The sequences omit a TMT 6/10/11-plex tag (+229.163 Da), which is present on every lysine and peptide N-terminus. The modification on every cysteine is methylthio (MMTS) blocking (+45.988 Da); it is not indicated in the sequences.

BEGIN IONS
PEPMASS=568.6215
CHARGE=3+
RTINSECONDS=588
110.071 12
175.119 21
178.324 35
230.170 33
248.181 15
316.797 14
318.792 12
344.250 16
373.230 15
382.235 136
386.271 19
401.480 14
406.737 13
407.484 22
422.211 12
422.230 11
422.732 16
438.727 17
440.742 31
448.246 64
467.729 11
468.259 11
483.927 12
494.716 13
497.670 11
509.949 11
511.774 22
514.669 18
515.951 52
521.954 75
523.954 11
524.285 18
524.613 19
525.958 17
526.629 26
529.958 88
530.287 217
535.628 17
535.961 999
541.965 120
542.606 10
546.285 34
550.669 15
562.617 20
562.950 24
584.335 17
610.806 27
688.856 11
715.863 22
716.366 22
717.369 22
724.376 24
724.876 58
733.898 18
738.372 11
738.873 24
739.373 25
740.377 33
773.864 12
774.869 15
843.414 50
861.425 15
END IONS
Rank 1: RES[Phospho]SGDSKGSR
Match confidence: 80%
Alternative assignments: RESS[Phospho]GDSKGSR (15%)
Species: Mus musculus | Neutral mass: 1702.843 Da
Fragment assignments, taking the likeliest candidate: {"175.12": "y1+", "230.17": "whole tag", "373.23": "y5-H2O++", "382.24": "y5++", "386.27": "b1+", "422.21": "b6-H3PO4++", "468.26": "y7++", "511.77": "y8++", "535.96": "prec-H3PO4+++", "546.29": "y9-H3PO4++", "562.62": "prec-H2O+++", "562.95": "prec-NH3+++", "584.34": "b3-H3PO4+", "610.81": "y10-H3PO4++", "843.41": "b6-H3PO4+"}

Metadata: This sample is of Mus musculus origin. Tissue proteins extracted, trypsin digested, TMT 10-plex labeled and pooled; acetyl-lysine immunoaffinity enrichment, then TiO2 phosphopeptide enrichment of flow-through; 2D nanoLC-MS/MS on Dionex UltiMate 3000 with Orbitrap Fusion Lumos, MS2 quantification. Experimental condition: strain: C57BL/6J; material: quadriceps muscle; extract: TiO2 phosphopeptide enrichment (acetyl-lysine flow-through); sex: male; mixed groups: young, aged, aged + Corylin, pooled reference. The sample was digested using trypsin. The peptides were measured on Orbitrap Fusion Lumos.